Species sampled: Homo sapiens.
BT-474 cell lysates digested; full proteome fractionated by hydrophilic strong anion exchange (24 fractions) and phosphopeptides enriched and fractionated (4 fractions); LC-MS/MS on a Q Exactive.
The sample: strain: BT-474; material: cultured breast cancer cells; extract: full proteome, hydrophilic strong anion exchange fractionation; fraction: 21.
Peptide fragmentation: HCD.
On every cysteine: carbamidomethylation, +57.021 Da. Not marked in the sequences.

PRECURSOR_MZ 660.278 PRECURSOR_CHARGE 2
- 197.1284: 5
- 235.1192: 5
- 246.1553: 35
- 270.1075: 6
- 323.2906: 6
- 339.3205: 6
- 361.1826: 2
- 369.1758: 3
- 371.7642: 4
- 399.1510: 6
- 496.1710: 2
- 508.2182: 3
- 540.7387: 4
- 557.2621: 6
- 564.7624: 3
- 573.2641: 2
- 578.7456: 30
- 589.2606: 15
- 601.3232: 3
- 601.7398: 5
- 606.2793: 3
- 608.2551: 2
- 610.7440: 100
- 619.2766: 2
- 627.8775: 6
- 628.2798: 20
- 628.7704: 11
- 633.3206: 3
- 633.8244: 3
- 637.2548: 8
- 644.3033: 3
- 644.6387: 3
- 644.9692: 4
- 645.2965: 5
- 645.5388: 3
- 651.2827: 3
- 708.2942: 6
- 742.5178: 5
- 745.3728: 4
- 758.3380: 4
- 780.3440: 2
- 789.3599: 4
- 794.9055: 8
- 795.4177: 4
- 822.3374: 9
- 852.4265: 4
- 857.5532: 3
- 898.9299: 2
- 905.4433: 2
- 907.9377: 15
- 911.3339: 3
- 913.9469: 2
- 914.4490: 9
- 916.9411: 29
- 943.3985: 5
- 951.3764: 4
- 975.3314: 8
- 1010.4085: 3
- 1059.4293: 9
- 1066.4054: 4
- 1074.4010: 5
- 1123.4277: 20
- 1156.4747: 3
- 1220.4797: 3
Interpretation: VPGDENAEM(ox)DAR
Confidence: high, 99%
Alternative assignments: none
Chemical formula: C51H82N16O23S
Monoisotopic mass: 1318.5459 Da
Explained intensity: 58%
Protein's organism: Homo sapiens
Neutral mass: 1318.541 Da
Order not fixed by the main ion series: A11-R12
Annotation:
y11(2+): 610.74
y2: 246.16
y11-CH4SO(2+): 578.75
precursor-CH4SO(2+): 628.28
y10: 1123.43
y7: 822.34
y10-CH4SO: 1059.43
y5: 637.25
internal PGD: 270.11
internal PGDE: 399.15
y6: 708.29
b10: 1074.40
y11-H2O(2+): 601.74
b2: 197.13
y8: 951.38
y9: 1066.41
y7-CH4SO: 758.34
b10-CH4SO: 1010.41
y11: 1220.48
b4: 369.18
y4: 508.22
y11-CH4SO: 1156.47
y3: 361.18
y5-CH4SO: 573.26